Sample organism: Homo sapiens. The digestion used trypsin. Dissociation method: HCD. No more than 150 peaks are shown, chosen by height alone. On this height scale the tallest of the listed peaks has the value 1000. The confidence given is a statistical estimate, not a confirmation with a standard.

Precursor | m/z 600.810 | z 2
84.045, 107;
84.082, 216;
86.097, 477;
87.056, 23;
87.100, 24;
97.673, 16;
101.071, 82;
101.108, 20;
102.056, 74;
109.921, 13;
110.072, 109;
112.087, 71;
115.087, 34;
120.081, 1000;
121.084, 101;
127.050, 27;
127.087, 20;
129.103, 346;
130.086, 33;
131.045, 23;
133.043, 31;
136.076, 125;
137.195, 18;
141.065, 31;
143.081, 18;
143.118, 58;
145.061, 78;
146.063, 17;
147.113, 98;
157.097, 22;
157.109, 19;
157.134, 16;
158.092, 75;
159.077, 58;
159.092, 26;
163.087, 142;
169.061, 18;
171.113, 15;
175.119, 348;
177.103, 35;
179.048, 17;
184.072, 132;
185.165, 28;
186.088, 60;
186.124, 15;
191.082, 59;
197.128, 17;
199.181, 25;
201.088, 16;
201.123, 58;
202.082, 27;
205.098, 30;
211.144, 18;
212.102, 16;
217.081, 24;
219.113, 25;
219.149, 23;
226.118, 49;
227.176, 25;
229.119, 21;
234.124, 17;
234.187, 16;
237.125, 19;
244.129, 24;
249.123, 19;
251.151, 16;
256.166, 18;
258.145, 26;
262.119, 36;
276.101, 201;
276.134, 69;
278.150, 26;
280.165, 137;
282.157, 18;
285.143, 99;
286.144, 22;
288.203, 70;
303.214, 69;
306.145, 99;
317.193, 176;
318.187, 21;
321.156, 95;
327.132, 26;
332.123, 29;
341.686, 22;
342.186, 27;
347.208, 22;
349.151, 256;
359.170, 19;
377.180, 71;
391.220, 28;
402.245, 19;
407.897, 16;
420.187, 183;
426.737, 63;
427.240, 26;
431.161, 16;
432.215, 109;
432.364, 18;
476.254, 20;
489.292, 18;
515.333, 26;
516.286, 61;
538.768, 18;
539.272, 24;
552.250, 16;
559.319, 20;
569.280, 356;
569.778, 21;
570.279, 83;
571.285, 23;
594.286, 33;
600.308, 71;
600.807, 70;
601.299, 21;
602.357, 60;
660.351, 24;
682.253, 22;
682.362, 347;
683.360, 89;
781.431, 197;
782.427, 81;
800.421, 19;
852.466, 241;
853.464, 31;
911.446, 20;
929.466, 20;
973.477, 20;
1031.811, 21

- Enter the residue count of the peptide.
  Number of residues: 11.

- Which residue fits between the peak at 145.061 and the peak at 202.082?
  Between the peaks lies a gap of 57.021, matching glycine (G), for which the residue mass is 57.021.

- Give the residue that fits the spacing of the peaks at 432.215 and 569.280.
  The observed gap, 137.065, agrees with the residue mass of histidine (H), 137.059.

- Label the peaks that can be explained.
  175.119 is y1 +R, 317.193 is y3 +AA, 432.215 is y4 +D, 569.280 is y5 +H, 285.143 is y5++, 682.362 is y6 +I, 341.686 is y6++, 781.431 is y7 +V, 391.220 is y7++, 852.466 is y8 +A, 426.737 is y8++, 145.061 is b1 +(+43.01)-T, 202.082 is b2 +G, 349.151 is b3 +F, 420.187 is b4 +A, 157.109 is y1-H2O, 158.092 is y1-NH3, 552.250 is y5-NH3, 276.134 is y5-H2O++, 184.072 is b2-H2O, 321.156 is a3, 600.807 is precursor++, 115.087 is internal AA-CO, 143.081 is internal AA, 143.118 is internal AV-CO, 171.113 is internal AV, 177.103 is internal GF-CO, 205.098 is internal GF, 219.113 is internal FA, 251.151 is internal IH, 86.097 is immonium L/I, 110.072 is immonium H, 112.087 is immonium R-NH3, 120.081 is immonium F, 87.100 is immonium L/I M+1, 121.084 is immonium F M+1, 146.063 is b1 M+1, 427.240 is y8++ M+1, 570.279 is y5 M+1, 571.285 is y5 M+2, 683.360 is y6 M+1, 782.427 is y7 M+1, 853.464 is y8 M+1

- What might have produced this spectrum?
  (+43.01)-TGFAVIHDAAR (very strong, 99%)

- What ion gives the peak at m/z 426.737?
  Identity of m/z 426.737: y8++ - the last 8 residues (AVIHDAAR), charge 2+.